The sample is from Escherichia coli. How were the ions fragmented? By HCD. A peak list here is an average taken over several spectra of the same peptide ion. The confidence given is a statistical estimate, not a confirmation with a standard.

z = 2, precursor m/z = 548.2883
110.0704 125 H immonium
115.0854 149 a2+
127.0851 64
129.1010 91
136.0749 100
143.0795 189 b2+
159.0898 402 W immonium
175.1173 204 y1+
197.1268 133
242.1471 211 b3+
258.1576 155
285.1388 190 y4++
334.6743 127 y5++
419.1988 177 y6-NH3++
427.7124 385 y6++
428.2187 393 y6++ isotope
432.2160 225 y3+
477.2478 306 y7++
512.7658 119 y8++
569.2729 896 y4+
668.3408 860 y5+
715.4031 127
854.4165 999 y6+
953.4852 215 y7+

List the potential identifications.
{"AAVWVHQER": "very high"}

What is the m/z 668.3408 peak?
Ion: y5+. m/z: 668.3408. Corresponds to the last 5 residues (VHQER), charge 1+.

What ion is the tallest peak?
Identity of m/z 854.4165: y6+ - the last 6 residues (WVHQER), charge 1+.